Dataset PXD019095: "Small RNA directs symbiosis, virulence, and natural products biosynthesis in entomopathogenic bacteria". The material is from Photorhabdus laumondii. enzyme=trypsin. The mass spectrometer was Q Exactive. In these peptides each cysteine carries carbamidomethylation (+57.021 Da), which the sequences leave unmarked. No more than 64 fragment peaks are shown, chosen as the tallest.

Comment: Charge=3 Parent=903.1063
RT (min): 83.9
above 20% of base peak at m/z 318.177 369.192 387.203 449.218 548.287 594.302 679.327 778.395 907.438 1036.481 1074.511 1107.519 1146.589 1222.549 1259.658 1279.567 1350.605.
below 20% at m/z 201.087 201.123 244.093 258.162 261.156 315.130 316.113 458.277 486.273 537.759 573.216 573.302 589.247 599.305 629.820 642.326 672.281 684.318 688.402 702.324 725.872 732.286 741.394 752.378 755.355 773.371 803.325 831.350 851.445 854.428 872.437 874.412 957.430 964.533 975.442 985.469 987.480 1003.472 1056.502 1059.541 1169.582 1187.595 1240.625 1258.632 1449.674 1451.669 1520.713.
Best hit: VTWVSSVDEALAVAGDAEEVMVMGGGK
Reliability: confident
Monoisotopic mass: 2706.2881 Da; Bonds covered: 20 of 26; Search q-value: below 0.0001; From protein: Dihydrofolate reductase (folA, A0A6L9JKV8); Protein's organism: Photorhabdus laumondii
Fragment annotation:
201.087  internal EA
201.123  b2
244.093  internal AGD
261.156  y3
315.130  internal AGDA
316.113  internal DEA
318.177  y4
369.192  b3-H2O
387.203  b3
449.218  y5
458.277  a4
486.273  b4
548.287  y6
573.302  b5
642.326  b6-H2O
679.327  y7
741.394  b7-H2O
778.395  y8
907.438  y9
985.469  b9-H2O
1003.472  b9
1036.481  y10
1056.502  b10-H2O
1074.511  b10
1107.519  y11
1169.582  b11-H2O
1187.595  b11
1222.549  y12
1240.625  b12-H2O
1258.632  b12
1279.567  y13
1350.605  y14
1449.674  y15
1520.713  y16